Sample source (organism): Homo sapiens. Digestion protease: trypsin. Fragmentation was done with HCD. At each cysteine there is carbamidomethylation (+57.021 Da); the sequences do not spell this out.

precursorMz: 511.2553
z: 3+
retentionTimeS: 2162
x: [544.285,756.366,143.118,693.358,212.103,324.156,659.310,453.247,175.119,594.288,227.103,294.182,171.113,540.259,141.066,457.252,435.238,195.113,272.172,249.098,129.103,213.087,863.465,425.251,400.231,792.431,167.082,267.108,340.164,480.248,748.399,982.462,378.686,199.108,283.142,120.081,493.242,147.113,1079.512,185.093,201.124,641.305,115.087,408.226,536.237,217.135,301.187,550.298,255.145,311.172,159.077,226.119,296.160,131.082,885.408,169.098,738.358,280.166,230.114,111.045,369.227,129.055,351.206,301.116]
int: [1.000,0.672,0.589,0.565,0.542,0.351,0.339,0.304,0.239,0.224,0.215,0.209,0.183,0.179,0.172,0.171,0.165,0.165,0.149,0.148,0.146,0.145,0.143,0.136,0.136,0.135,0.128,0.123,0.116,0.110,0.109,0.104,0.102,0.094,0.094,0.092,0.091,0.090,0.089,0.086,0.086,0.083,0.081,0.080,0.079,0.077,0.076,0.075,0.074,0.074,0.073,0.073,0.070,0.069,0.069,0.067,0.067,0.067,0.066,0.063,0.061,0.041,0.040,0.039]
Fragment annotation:
- a2, 143.118
- int PA, 169.098
- b2, 171.113
- y1, 175.119
- int PD-CO, 185.093
- int PP, 195.113
- int PE-CO, 199.108
- int GGP, 212.103
- int PD, 213.087
- int PQ, 226.119
- int PE, 227.103
- int GPQ, 283.142
- int PPE, 324.156
- y7 2+, 378.686
- y3, 400.231
- a6, 425.251
- b6-H2O, 435.238
- b6, 453.247
- y4, 457.252
- int PPEPD, 536.237
- y10 2+, 540.259
- y5, 544.285
- b7, 550.298
- y6-H2O, 641.305
- y6, 659.310
- y7-H2O, 738.358
- y7, 756.366
- y8, 885.408
- y9, 982.462
- y10, 1079.512
Match: GLGGPAPPEPDSGPQR, 98%
Formula: C65H102N20O23
Monoisotopic mass: 1530.7427 Da
Precursor error: +0.9 ppm
Protein match: Metal transporter CNNM2 (CNNM2, Q9H8M5)
Taxon: Homo sapiens
Neutral mass: 1530.744 Da
Residues the ladder does not order: G1-L2, G3-A6, P14-Q15